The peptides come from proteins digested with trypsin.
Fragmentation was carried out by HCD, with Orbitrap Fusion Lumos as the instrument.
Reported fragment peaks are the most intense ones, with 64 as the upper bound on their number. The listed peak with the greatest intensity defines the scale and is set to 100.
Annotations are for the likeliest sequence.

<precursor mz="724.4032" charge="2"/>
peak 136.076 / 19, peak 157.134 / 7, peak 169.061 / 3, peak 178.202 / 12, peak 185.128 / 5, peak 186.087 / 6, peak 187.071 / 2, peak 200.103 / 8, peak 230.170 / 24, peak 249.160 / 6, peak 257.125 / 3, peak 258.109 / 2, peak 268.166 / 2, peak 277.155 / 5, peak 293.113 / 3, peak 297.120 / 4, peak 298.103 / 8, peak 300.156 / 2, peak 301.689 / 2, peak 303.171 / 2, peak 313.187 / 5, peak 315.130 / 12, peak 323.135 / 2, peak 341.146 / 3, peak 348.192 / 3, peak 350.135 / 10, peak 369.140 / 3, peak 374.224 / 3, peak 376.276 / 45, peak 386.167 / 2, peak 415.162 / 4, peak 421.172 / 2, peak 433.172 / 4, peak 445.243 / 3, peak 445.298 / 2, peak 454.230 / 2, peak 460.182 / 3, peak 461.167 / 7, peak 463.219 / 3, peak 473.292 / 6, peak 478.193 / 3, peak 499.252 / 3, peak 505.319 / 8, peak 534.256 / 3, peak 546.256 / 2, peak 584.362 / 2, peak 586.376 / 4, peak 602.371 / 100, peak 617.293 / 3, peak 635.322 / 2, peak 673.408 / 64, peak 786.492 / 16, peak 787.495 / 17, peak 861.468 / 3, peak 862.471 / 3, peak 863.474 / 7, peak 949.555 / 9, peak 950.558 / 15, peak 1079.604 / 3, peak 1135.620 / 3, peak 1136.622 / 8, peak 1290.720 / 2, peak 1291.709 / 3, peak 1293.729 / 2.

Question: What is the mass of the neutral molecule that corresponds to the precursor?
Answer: M = (m/z − 1.00728) × 2 = 1446.792 Da.

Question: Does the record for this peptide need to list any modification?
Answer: Yes, the peptide is modified: a TMT 6/10/11-plex tag on K11.

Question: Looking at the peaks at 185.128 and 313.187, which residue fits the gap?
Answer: Gap 128.059: glutamine (Q), residue mass 128.059.

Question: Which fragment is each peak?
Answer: imm. Y = 136.076, a2+ = 157.134, GE-H2O internal = 169.061, b2+ = 185.128, QG internal = 186.087, GE internal = 187.071, AQ internal = 200.103, intact tag = 230.170, YI-CO internal = 249.160, AQG internal = 257.125, YI internal = 277.155, EY internal = 293.113, QGE-H2O internal = 297.120, b3+ = 313.187, QGE internal = 315.130, YIA internal = 348.192, GEY internal = 350.135, y1+ = 376.276, AQGE internal = 386.167, YIAP internal = 445.243, GEYI internal = 463.219, QGEY internal = 478.193, b5+ = 499.252, y2+ = 505.319, y3-H2O+ = 584.362, y3+ = 602.371, y4+ = 673.408, y5+ = 786.492, y6+ = 949.555, y8+ = 1135.620

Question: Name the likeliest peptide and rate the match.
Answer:
* LAQGEYIAPEK[+229.1629] [99%]

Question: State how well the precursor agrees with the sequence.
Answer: The calculated m/z is 724.4033, so the error is -0.2 ppm.

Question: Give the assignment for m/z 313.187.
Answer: m/z 313.187 is identified as b3+, representing the first 3 residues (LAQ), charge 1+.

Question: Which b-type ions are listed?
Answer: b2, b3 and b5.